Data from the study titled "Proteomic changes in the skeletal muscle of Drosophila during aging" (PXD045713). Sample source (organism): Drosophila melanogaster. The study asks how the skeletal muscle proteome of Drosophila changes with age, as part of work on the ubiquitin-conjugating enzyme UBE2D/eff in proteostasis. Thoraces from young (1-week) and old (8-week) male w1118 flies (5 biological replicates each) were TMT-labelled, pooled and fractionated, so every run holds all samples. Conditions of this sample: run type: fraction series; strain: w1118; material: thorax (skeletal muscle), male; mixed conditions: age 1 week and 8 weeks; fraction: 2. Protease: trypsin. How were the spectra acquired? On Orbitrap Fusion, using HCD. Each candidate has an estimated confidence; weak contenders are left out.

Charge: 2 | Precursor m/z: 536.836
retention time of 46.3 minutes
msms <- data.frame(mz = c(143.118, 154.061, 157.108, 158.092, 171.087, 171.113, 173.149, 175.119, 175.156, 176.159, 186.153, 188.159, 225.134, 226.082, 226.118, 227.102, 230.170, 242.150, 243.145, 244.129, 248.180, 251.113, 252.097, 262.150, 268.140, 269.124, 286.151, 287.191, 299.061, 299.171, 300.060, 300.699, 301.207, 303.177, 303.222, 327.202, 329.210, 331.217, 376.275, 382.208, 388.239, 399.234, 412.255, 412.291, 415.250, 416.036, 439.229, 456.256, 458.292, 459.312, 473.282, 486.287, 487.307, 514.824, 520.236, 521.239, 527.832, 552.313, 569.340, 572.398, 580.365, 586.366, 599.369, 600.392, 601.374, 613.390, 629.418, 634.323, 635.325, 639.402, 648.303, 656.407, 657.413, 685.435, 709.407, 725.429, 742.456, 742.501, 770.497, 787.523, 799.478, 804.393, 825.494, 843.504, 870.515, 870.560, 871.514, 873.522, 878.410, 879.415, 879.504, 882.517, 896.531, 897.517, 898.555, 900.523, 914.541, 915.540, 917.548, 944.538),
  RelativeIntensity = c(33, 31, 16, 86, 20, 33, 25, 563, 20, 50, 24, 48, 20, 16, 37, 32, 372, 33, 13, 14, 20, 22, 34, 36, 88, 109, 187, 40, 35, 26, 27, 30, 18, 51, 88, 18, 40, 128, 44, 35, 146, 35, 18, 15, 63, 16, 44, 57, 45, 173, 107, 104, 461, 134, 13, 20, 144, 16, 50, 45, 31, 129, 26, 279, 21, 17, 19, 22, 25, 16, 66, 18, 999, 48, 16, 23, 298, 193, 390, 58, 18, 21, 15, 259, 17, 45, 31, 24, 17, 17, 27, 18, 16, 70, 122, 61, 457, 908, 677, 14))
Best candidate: (tmt)-TGVLGLQR 99%
Mods: a TMT 6/10/11-plex tag on the N-terminus
Elemental formula: C44[13C]4H86N13[15N]O13
Share of listed intensity explained: 55%
Bonds covered: 7 of 7
Protein: Trifunctional purine biosynthetic protein adenosine-3 (ade3-RA, F3YDH3)
Residues: 1193-1200
Residues whose order the peaks leave open: none
Explained peaks:
y(1): 175.119
y(2): 303.177
y(4): 473.282
y(5): 586.366
y(6): 685.435
y(7): 742.456
b(1): 331.217
b(2): 388.239
b(3): 487.307
b(4): 600.392
b(5): 657.413
b(6): 770.497
b(7): 898.555
y(1)-H2O: 157.108
y(1)-NH3: 158.092
y(2)-NH3: 286.151
y(3)-NH3: 399.234
y(4)-NH3: 456.256
y(5)-NH3: 569.340
y(7)-NH3: 725.429
b(5)-H2O: 639.402
a(1): 303.222
a(3): 459.312
a(4): 572.398
a(5): 629.418
a(6): 742.501
a(7): 870.560
parent-H2O++: 527.832
int. LG-CO: 143.118
int. LG: 171.113
int. LQ: 242.150
int. GLQ: 299.171
int. GVLG: 327.202
int. LGLQ: 412.255
cleaved tag: 230.170